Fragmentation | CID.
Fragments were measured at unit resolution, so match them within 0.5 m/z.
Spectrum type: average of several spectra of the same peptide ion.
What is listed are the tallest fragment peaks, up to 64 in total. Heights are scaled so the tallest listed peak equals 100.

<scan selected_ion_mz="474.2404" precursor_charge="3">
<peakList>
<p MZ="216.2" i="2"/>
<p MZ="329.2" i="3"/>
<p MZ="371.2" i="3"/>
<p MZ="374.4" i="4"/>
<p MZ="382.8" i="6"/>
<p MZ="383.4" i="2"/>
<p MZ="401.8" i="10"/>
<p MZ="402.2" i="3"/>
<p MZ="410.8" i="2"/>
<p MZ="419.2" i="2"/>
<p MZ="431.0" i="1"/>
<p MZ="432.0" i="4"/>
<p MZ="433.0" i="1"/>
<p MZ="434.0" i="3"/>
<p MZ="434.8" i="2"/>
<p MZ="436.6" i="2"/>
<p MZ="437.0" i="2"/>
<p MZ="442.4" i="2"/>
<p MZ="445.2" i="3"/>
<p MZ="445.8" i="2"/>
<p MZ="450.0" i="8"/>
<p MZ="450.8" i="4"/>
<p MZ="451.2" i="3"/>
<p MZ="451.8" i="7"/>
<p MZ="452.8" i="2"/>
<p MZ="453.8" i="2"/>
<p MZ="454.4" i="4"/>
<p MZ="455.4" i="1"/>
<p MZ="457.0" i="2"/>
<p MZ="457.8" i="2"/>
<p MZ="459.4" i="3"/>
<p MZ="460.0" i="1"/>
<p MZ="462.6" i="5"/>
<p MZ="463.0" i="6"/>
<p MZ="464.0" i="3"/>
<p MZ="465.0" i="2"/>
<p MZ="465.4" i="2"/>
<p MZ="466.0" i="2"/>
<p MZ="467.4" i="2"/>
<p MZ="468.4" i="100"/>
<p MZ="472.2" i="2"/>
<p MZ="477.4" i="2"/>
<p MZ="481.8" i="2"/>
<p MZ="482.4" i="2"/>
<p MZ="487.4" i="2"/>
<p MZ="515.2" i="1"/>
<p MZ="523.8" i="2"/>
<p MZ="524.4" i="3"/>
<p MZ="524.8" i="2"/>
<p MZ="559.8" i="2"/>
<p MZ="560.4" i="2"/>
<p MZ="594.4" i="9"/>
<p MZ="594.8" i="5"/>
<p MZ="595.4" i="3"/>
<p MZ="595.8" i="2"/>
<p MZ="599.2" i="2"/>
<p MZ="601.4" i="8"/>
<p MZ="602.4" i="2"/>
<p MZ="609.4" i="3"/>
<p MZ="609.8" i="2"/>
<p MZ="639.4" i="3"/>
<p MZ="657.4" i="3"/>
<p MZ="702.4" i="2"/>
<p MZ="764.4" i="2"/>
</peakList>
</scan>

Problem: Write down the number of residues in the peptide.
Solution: The peptide is 14 residues long.

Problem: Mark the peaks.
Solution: 374.4 = y4, 601.4 = y6 +NI, 382.8 = y7++ +Y, 216.2 = b2 +SQ, 657.4 = b7, 594.4 = y12-H2O++, 401.8 = b8-H2O++, 602.4 = y6 isotope

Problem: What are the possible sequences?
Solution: SQGGEPTYNIAVGK
Estimated probability: 0.99

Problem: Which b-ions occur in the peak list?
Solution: b2 and b7.

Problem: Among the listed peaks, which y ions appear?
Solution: y4, y6 and y7.